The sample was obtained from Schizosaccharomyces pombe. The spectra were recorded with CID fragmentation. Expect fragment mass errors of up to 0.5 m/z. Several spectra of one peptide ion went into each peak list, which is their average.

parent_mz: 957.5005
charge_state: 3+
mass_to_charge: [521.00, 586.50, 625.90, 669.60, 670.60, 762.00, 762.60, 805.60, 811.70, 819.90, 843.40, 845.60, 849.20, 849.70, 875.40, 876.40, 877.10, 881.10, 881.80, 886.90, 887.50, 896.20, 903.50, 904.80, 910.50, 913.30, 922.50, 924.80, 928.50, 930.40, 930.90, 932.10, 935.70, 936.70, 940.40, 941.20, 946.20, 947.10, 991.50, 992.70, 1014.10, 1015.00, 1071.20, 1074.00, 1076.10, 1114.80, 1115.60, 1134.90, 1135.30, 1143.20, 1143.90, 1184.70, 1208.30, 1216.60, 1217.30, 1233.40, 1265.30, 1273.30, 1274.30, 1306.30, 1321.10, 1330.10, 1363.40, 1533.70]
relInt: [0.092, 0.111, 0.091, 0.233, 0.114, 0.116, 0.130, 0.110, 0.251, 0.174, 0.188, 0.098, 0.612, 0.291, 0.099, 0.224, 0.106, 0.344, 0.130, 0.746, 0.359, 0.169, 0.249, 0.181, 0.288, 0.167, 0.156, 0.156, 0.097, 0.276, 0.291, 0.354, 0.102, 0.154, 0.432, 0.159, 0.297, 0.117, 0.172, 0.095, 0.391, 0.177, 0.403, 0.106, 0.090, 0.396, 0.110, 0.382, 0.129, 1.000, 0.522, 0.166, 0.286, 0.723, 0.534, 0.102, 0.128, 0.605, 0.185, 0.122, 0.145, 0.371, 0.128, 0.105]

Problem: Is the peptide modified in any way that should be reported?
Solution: Yep: oxidation on M5.

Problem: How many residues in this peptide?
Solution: Residue count: 26.

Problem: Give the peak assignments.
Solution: y8 (903.50), y9++ +H (521.00), y11++ +PL (625.90), y12++ +S (669.60), y14++ +AN (762.00), y15++ +D (819.90), y16++ +N (876.40), y17++ +Q (940.40), y18++ +F (1014.10), y19++ +N (1071.20), y20++ +S (1114.80), y21++ +G (1143.20), y22++ +M[Oxidation] (1216.60), y22+++ (811.70), y23++ +L (1273.30), y23+++ (849.20), y24++ +I (1330.10), y24+++ (886.90), b5 (586.50), b9 (991.50), b14 (1533.70), b24++ (1306.30)

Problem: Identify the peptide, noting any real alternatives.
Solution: IVILM[Oxidation]GSNFQNDANSPLHPFAQSIIK
Reliability: near certain, 99%

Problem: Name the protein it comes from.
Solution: Alpha-1,2-galactosyltransferase (gma12, Q09174), residues 104 to 129.

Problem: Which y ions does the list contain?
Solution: y8, y9, y11, y12, y14, y15, y16, y17, y18, y19, y20, y21, y22, y23 and y24.